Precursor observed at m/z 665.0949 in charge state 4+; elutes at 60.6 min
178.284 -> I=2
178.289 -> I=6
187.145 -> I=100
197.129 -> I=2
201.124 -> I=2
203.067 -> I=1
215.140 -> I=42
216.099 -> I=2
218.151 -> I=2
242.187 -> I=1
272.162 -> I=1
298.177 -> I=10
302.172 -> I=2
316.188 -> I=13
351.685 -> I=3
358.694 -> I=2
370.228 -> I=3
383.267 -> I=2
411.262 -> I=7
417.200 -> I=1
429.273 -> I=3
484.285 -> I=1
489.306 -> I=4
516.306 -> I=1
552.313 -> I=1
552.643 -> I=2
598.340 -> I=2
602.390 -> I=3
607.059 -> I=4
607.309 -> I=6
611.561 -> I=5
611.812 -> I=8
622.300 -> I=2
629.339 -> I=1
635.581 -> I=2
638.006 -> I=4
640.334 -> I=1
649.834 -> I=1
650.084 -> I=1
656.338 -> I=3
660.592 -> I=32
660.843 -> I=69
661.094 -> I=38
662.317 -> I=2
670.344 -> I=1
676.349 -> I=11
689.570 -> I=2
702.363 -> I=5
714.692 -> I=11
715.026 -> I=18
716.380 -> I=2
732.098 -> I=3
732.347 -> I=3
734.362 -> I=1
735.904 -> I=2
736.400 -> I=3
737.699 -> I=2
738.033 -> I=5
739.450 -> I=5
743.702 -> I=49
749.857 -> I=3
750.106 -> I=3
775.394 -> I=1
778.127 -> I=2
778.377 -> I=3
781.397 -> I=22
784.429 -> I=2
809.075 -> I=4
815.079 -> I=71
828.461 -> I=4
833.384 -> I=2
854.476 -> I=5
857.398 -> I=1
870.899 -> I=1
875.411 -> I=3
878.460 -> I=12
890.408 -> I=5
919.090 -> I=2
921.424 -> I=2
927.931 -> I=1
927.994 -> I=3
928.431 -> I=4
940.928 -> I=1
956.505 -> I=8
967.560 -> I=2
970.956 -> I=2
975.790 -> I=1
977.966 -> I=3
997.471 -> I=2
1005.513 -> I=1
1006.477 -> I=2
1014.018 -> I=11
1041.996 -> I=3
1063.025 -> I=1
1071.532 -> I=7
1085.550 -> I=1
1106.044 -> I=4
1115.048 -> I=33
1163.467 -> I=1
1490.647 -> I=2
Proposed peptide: TLTISDN[Deamidated]GVGMTRDEVIDHLGTIAK (99%)
Formula: C112H189N31O41S | Calculated monoisotopic mass: 2656.3378 Da | Bond coverage: 16 of 24 | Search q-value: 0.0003 | Source protein: Chaperone protein HtpG (htpG, P0A6Z5) | Measured neutral mass: 2656.350 Da | Stretches of unproven order: T1-L2, G10-M11, T12-D14, E15-V16, G21-I23, A24-K25
Fragment annotation: 218.151 = y2, 489.306 = y5, 602.390 = y6, 739.450 = y7, 370.228 = y7²⁺, 854.476 = y8, 967.560 = y9, 484.285 = y9²⁺, 598.340 = y11²⁺, 784.429 = y14²⁺, 878.460 = y16²⁺, 927.994 = y17²⁺, 956.505 = y18²⁺, 638.006 = y18³⁺, 1014.018 = y19²⁺, 676.349 = y19³⁺, 1071.532 = y20²⁺, 714.692 = y20³⁺, 1115.048 = y21²⁺, 743.702 = y21³⁺, 781.397 = y22³⁺, 815.079 = y23³⁺, 611.561 = y23⁴⁺, 215.140 = b2, 316.188 = b3, 429.273 = b4, 516.306 = b5, 201.124 = y2-NH3, 1005.513 = y19-NH3²⁺, 1063.025 = y20-NH3²⁺, 1106.044 = y21-H2O²⁺, 197.129 = b2-H2O, 298.177 = b3-H2O, 411.262 = b4-H2O, 187.145 = a2, 660.592 = precursor-H2O⁴⁺, 660.843 = precursor-NH3⁴⁺, 203.067 = SD internal, 272.162 = LGT internal, 302.172 = TIS internal, 417.200 = TISD internal, 611.812 = y23⁴⁺ M+1, 661.094 = precursor-NH3⁴⁺ M+1, 715.026 = y20³⁺ M+1

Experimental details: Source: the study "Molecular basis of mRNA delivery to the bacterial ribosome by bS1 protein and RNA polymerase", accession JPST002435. The sample under study is from Escherichia coli. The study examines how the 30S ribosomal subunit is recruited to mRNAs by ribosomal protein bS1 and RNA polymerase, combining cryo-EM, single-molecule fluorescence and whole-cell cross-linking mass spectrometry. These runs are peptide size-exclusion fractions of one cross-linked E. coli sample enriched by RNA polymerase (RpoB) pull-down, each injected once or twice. Conditions of this sample: fraction: peptide SEC fraction 7. Digest: trypsin. The measurements used Orbitrap Fusion Lumos as the mass spectrometer and HCD for fragmentation.